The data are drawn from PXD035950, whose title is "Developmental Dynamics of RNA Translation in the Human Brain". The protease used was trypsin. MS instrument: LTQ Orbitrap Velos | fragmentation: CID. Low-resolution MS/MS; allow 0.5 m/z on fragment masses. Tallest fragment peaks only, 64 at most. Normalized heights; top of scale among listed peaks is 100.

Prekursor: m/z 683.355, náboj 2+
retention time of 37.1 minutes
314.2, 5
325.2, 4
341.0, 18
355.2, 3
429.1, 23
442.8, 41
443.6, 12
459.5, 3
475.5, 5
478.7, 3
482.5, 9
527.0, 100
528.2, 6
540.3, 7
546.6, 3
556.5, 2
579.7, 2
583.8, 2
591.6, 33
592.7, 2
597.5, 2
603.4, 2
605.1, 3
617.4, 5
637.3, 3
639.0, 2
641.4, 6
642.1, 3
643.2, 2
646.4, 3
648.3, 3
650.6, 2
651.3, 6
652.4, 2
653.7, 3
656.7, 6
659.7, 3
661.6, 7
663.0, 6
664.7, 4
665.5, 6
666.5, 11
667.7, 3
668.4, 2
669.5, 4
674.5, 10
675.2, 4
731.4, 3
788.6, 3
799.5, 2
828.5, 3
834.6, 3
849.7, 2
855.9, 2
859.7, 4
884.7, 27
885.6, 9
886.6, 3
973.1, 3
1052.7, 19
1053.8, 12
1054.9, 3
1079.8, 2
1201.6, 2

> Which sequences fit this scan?
AIEPAPPSQGAEAK - firm

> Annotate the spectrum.
527.0 [y11^2] | 442.8 [y9^2] | 591.6 [y12^2] | 884.7 [y9] | 1052.7 [y11] | 1053.8 [y11 iso1] | 674.5 [parent-H2O^2] | 482.5 [b5] | 885.6 [y9 iso1] | 475.5 [y5] | 603.4 [y6] | 579.7 [b6]

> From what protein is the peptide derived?
MARCKS-related protein (MARCKSL1, P49006), residues 64 to 77.

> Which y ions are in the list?
y5, y6, y9, y11 and y12.

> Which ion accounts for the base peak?
Ion: y11^2. m/z: 527.0. Corresponds to the last 11 residues (PAPPSQGAEAK), charge 2+.